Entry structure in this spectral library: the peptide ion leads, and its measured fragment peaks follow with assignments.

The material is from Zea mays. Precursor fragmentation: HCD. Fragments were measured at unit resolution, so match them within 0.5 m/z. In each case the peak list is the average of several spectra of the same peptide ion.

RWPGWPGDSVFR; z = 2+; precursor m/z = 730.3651
129.5[11]
136.0[16]
157.1[29]
159.2[19] <imm(W)>
175.1[38] <y1>
256.2[11]
270.1[10]
283.2[12]
298.2[40]
305.2[16] <y2-NH3>
315.3[13] <a2>
326.2[9] <b2-NH3>
343.2[16] <b2>
455.5[8]
508.3[96] <y4>
509.3[19] <y4 isotope>
655.5[13] <a5>
665.4[9] <b5-H2O>
683.4[22] <b5>
722.0[100]
732.4[13]
777.5[29] <y7>
812.6[27]
813.6[20]
880.6[8]
935.5[14] <b8-NH3>
952.5[82] <b8>
953.6[30] <b8 isotope>
1020.6[10] <y9>
1039.5[10] <b9>
1040.6[9]
1110.6[10] <a10>
1117.6[57] <y10>
1118.7[24] <y10 isotope>
1138.6[14] <b10>
1257.6[11]
1285.7[14] <b11>
1286.7[10] <b11 isotope>
1303.7[33] <y11>
1304.7[20] <y11 isotope>
Match confidence: 0.99

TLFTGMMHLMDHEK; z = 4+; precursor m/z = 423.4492
129.4[17]
130.1[10] <y1-NH3>
136.3[8]
137.1[13]
137.9[8]
142.1[9]
143.1[11]
147.1[13] <y1>
176.1[40]
187.1[100] <a2>
188.2[9]
215.1[10] <b2>
221.2[15]
249.1[9]
258.1[9]
267.2[11]
269.2[8]
276.2[7] <y2>
284.9[8]
294.3[7]
299.2[8]
382.3[12]
412.2[17]
413.3[18] <y3>
429.3[6]
440.3[13]
455.4[14] <y7^2+>
497.3[9]
513.4[11]
520.9[7] <y8^2+>
528.1[10]
542.4[7]
615.0[9] <y10^2+>
659.4[13] <y5>
665.5[8] <y11^2+>
733.4[11]
772.5[17] <y6>
773.5[7] <y6 isotope>
909.5[15] <y7>
910.6[7] <y7 isotope>
Match confidence: 0.99

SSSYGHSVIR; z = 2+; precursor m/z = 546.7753
129.5[32]
136.0[24] <imm(Y)>
147.1[32] <a2>
157.1[10] <b2-H2O>
175.2[54] <y1 or b2>
223.1[13]
226.2[10]
244.2[21] <b3-H2O>
260.2[8]
270.2[9] <y2-H2O>
288.2[16] <y2>
306.3[20] <y5^2+>
325.6[13]
334.8[24] <y6^2+>
373.4[9]
379.2[9]
387.3[9] <y3>
416.3[30] <y7^2+>
450.9[23] <y8-H2O^2+ or b9-H2O^2+>
459.9[53] <y8^2+ or b9^2+>
468.9[9]
474.4[47] <y4>
475.4[11] <y4 isotope>
494.4[16] <y9-H2O^2+>
497.4[10]
498.6[13]
503.4[23] <y9^2+>
506.8[13]
515.4[36]
520.1[8]
528.7[15]
529.4[13]
537.9[32] <precursor-H2O^2+>
611.5[30] <y5>
668.5[100] <y6>
669.5[27] <y6 isotope>
831.6[43] <y7>
832.5[11] <y7 isotope>
918.6[40] <y8>
919.5[15] <y8 isotope>
Match confidence: 0.99